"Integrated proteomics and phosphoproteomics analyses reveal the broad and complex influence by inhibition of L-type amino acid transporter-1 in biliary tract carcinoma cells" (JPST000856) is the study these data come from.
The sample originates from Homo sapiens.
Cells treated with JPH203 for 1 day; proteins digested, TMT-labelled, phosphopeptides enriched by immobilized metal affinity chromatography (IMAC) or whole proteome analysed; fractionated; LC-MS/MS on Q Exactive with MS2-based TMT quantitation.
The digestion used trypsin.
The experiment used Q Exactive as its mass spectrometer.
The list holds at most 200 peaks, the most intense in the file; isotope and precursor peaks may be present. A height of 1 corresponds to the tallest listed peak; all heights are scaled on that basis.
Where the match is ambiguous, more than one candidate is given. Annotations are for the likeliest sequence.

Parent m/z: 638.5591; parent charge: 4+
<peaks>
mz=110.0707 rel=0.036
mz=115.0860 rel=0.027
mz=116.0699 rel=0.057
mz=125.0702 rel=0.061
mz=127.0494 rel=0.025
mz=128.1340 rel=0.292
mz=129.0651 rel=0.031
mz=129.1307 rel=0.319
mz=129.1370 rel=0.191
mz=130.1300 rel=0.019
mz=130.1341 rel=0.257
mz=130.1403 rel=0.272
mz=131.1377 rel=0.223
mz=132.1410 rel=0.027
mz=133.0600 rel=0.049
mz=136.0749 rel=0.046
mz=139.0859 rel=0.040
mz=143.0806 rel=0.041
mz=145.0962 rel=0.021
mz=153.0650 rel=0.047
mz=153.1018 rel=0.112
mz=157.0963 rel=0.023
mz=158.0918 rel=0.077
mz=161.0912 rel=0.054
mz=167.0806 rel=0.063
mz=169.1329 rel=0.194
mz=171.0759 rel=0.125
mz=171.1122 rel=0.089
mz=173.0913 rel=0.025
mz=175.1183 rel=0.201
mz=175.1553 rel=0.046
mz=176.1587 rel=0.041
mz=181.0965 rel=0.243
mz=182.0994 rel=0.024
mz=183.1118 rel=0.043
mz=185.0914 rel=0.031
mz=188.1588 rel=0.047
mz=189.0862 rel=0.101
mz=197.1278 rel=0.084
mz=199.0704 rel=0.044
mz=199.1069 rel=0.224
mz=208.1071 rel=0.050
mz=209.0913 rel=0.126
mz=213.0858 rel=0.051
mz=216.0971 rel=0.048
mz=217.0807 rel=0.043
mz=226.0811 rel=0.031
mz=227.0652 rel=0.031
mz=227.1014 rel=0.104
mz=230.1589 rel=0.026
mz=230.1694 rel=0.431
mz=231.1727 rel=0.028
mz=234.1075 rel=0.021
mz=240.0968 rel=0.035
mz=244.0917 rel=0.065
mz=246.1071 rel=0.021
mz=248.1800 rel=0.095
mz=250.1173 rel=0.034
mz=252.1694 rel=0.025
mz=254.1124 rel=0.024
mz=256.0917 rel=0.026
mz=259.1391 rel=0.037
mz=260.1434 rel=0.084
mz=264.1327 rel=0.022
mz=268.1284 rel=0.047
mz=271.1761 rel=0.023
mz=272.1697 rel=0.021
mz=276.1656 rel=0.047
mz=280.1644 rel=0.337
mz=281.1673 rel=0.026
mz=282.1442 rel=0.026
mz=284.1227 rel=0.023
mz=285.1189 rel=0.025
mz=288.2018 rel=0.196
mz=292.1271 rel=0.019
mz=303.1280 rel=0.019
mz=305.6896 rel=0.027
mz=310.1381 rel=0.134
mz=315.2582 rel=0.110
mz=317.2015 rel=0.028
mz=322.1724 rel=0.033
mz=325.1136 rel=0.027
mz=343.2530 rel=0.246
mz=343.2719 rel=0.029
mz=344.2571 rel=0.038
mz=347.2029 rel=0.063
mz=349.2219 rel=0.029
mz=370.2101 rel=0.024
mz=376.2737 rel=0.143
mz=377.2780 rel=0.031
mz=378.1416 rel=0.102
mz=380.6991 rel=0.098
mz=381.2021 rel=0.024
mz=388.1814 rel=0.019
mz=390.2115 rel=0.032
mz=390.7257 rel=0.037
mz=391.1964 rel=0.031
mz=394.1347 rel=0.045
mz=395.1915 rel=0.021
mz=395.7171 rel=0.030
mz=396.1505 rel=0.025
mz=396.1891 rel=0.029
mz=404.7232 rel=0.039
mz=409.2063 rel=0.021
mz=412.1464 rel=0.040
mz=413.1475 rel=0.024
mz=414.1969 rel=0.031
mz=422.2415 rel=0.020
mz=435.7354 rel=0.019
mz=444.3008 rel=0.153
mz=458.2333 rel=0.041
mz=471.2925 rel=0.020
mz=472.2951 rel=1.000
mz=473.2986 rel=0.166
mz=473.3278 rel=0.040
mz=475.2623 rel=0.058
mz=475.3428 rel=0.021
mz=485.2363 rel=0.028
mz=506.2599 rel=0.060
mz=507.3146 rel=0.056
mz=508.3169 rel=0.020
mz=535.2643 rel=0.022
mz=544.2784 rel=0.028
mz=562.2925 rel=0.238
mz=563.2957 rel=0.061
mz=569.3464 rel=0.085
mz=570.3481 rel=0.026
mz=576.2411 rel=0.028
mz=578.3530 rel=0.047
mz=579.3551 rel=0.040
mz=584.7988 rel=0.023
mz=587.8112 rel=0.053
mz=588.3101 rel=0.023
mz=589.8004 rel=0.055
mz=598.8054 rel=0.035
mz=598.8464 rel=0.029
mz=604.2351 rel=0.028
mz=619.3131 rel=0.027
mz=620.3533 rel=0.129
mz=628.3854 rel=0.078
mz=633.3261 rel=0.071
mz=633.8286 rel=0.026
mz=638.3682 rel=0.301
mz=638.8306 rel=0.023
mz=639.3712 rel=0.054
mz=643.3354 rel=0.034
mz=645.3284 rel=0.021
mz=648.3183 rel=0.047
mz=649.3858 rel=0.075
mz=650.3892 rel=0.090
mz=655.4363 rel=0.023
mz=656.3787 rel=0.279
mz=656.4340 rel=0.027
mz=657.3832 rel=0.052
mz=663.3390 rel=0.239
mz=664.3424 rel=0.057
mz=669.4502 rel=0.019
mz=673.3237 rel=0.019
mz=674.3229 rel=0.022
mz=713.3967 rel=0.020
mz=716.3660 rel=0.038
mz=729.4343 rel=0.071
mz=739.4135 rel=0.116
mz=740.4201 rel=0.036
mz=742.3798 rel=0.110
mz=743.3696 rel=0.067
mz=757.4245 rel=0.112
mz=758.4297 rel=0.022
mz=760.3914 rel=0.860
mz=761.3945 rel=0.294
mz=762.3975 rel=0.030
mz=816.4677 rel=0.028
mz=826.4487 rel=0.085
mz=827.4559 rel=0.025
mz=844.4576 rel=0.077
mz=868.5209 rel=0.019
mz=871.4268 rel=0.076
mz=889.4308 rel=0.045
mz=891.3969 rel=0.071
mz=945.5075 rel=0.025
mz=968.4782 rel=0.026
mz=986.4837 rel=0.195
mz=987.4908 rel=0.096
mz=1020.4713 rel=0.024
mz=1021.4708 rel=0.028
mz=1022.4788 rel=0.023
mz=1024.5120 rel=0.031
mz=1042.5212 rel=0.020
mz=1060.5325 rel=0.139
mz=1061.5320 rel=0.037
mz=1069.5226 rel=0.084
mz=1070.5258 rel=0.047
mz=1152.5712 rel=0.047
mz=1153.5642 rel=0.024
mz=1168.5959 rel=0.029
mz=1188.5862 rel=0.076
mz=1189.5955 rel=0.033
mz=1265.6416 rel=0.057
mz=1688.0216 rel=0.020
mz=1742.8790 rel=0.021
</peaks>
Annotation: 175.1183 = y1+ | 276.1656 = y2+ | 347.2029 = y3+ | 475.2623 = y4+ | 562.2925 = y5+ | 663.3390 = y6+ | 760.3914 = y7+ | 380.6991 = y7++ | 889.4308 = y8+ | 986.4837 = y9+ | 343.2530 = b1+ | 472.2951 = b2+ | 569.3464 = b3+ | 656.3787 = b4+ | 757.4245 = b5+ | 844.4576 = b6+ | 945.5075 = b7+ | 1060.5325 = b8+ | 1188.5862 = b9+ | 158.0918 = y1-NH3+ | 259.1391 = y2-NH3+ | 458.2333 = y4-NH3+ | 544.2784 = y5-H2O+ | 645.3284 = y6-H2O+ | 742.3798 = y7-H2O+ | 743.3696 = y7-NH3+ | 871.4268 = y8-H2O+ | 968.4782 = y9-H2O+ | 485.2363 = y9-NH3++ | 1069.5226 = y10-H3PO4+ | 535.2643 = y10-H3PO4++ | 1168.5959 = y11-H3PO4+ | 584.7988 = y11-H3PO4++ | 1265.6416 = y12-H3PO4+ | 633.3261 = y12-H3PO4++ | 739.4135 = b5-H2O+ | 826.4487 = b6-H2O+ | 1042.5212 = b8-H2O+ | 315.2582 = a1+ | 444.3008 = a2+ | 628.3854 = a4+ | 729.4343 = a5+ | 816.4677 = a6+ | 145.0962 = int AT-CO | 157.0963 = int PS-CO | 161.0912 = int ST-CO | 167.0806 = int PS-H2O | 169.1329 = int PV-CO | 171.0759 = int ST-H2O | 171.1122 = int PT-CO | 173.0913 = int AT | 181.0965 = int PT-H2O | 185.0914 = int PS | 189.0862 = int ST | 197.1278 = int PV | 199.0704 = int TD-H2O | 199.1069 = int PT | 209.0913 = int EP-H2O | 216.0971 = int SQ | 217.0807 = int TD | 227.1014 = int EP | 244.0917 = int DQ | 378.1416 = int PVT(ph) | 388.1814 = int TSQA | 414.1969 = int PTSQ | 604.2351 = int PVT(ph)PE | 230.1694 = intact tag | 128.1340 = reporter ion | 129.1307 = reporter ion | 129.1370 = reporter ion | 130.1300 = reporter ion | 130.1341 = reporter ion | 130.1403 = reporter ion | 131.1377 = reporter ion | 132.1410 = reporter ion isotope | 182.0994 = int PT-H2O isotope | 231.1727 = intact tag isotope | 344.2571 = b1+ isotope | 381.2021 = y7++ isotope | 473.2986 = b2+ isotope | 563.2957 = y5+ isotope | 570.3481 = b3+ isotope | 633.8286 = y12-H3PO4++ isotope | 657.3832 = b4+ isotope | 664.3424 = y6+ isotope | 740.4201 = b5-H2O+ isotope | 758.4297 = b5+ isotope | 761.3945 = y7+ isotope | 762.3975 = y7+ 2nd isotope | 827.4559 = b6-H2O+ isotope | 987.4908 = y9+ isotope | 1061.5320 = b8+ isotope | 1070.5258 = y10-H3PO4+ isotope | 1189.5955 = b9+ isotope
Possible peptides:
* (tmt)-LEPSTSTDQPVT(ph)PEPTSQATR 99%
Elemental formula: C101[13C]4H173N27[15N]O43P
Precursor mass error: +0.8 ppm
Intensity explained: 69%
Backbone bonds with an ion: 18 of 20
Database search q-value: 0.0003
Protein match: Mediator of DNA damage checkpoint protein 1 (MDC1, Q14676)
Position in protein: 1414-1434
Precursor neutral mass: 2550.207 Da
Residues whose order the peaks leave open: P10-T12